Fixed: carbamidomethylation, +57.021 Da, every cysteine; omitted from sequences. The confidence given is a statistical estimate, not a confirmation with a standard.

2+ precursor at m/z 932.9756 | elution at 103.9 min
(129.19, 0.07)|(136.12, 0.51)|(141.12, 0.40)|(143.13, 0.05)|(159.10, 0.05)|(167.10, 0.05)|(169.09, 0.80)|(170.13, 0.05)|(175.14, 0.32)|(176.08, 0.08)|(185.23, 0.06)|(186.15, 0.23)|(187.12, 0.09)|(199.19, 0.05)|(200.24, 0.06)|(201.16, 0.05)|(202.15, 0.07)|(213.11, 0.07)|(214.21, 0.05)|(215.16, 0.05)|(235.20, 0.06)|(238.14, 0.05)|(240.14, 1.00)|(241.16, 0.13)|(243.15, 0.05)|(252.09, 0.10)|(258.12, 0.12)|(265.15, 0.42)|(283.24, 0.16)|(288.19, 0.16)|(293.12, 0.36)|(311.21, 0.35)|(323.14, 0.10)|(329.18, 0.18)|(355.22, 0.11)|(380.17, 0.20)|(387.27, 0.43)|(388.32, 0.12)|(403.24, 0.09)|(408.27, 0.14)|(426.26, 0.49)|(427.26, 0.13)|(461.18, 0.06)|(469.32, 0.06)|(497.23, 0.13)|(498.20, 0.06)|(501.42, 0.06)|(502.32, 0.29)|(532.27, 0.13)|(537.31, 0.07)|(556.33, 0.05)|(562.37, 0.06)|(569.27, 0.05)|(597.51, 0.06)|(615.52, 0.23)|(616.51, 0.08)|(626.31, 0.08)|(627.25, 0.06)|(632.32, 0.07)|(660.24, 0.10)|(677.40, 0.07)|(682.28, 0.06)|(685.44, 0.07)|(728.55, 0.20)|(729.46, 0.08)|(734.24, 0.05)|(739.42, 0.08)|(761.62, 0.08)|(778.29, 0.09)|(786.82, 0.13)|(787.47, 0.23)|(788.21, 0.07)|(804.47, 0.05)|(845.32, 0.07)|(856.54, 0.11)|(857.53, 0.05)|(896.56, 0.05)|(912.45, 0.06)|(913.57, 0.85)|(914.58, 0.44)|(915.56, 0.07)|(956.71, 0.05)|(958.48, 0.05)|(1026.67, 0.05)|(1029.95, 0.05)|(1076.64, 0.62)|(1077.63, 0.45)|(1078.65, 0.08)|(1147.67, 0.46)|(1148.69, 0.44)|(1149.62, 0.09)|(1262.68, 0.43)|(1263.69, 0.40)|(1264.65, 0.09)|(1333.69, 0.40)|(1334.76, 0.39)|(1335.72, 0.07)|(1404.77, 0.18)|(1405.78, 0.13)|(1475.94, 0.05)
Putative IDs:
#1 YEPAAADAYGQLLDVLR, probability 99%
Modifications: none
Elemental formula: C84H129N21O27
Mass error: -0.0 ppm
Explained intensity: 46%
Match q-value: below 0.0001
Species: Mycolicibacterium smegmatis
Neutral mass: 1863.937 Da
Order taken from the database: Y1-E2
Ions assigned: y1 +R 175.14 | y2 +L 288.19 | y3 +V 387.27 | y4 +D 502.32 | y5 +L 615.52 | y6 +L 728.55 | y7 +Q 856.54 | y8 +G 913.57 | y9 +Y 1076.64 | y10 +A 1147.67 | y11 +D 1262.68 | y12 +A 1333.69 | y13 +A 1404.77 | y14 +A 1475.94 | b2 +YE 293.12 | b4 +PA 461.18 | b5 +A 532.27 | y8-NH3 896.56 | a2 265.15 | y3 M+1 388.32 | y5 M+1 616.51 | y6 M+1 729.46 | y7 M+1 857.53 | y8 M+1 914.58 | y9 M+1 1077.63 | y11 M+1 1263.69 | y12 M+1 1334.76 | y13 M+1 1405.78

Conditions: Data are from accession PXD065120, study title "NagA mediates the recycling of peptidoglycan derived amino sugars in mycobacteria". Source species: Mycolicibacterium smegmatis. Conditions of this sample: material: whole cells; medium: Middlebrook 7H9; time: mid-exponential phase (OD600 0.8); genotype: nagA deletion mutant. The digesting enzyme was trypsin. These spectra were measured on Orbitrap Fusion. Low-resolution MS/MS; allow 0.5 m/z on fragment masses.